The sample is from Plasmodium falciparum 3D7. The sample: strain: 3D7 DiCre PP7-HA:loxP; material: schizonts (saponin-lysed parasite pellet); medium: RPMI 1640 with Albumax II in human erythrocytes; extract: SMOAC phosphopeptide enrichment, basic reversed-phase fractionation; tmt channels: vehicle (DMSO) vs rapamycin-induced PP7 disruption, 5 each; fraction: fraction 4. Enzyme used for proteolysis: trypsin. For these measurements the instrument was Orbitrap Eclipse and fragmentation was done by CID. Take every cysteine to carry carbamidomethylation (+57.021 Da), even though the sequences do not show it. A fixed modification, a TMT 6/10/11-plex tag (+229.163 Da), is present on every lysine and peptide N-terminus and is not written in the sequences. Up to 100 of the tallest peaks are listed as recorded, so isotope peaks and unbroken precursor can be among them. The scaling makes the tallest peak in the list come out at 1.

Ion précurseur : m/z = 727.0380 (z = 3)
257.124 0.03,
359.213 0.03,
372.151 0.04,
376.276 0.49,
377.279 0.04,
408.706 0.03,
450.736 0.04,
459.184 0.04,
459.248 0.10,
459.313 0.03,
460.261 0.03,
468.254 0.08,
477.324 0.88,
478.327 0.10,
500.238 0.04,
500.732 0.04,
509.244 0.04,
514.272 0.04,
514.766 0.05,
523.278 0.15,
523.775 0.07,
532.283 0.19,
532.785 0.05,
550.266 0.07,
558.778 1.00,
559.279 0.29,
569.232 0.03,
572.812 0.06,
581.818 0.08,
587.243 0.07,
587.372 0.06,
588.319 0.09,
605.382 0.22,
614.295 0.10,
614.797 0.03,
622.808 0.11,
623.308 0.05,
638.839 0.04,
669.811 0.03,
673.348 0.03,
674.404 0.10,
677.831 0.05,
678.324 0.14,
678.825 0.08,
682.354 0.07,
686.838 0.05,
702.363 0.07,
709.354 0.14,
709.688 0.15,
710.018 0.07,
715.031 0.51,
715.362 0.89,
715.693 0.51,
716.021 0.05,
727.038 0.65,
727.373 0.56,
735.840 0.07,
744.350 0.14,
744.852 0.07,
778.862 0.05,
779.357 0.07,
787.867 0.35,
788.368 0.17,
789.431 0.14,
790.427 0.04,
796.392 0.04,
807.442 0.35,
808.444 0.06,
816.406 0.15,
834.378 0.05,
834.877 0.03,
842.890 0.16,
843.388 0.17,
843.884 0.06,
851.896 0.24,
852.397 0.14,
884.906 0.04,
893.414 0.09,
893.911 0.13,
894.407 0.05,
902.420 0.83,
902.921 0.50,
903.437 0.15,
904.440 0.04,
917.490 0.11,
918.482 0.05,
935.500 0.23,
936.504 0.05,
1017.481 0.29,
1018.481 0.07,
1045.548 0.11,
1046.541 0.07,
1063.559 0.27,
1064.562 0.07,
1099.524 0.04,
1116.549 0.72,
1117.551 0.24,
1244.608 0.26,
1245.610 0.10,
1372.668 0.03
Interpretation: ETQNNSNVQQDSQTK, very strong, 99%
Modifications: only the fixed ones; Calculated mass: 2178.0918 Da; Share of listed intensity explained: 49%; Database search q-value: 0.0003; Neutral mass: 2178.092 Da
Peak annotations:
y2 477.32
b8 1116.55
precursor 3+ 727.04
precursor 3+ 13C 727.37
y1 376.28
y5 807.44
b7 1017.48
y7 1063.56
b9 1244.61
b8 13C 1117.55
y6 935.50
y3 605.38
y7 2+ 532.28
b6 903.44
b5 816.41
y7-H2O 2+ 523.28
y5-H2O 789.43
y6-H2O 917.49
y7-H2O 1045.55
y6-H2O 2+ 459.25
y4-H2O 674.40
y2 13C 478.33
b9 13C 1245.61
b3 588.32
y8 2+ 581.82
y6 2+ 468.25
y7 13C 1064.56
b4 702.36
b7 13C 1018.48
y10 2+ 682.35
y7-H2O 2+ 13C 523.78
y5 13C 808.44
y8-H2O 2+ 572.81
y3-H2O 587.37
y7 2+ 13C 532.79
y6 13C 936.50
y1 13C 377.28
y12 2+ 796.39
b6 13C 904.44
y9 2+ 638.84
y5-H2O 13C 790.43
int QQD 372.15
int QQDS 459.18
b8-NH3 1099.52
y2-H2O 459.31
int QQ 257.12
b10 1372.67
y10-H2O 2+ 673.35
b1 359.21
b2 460.26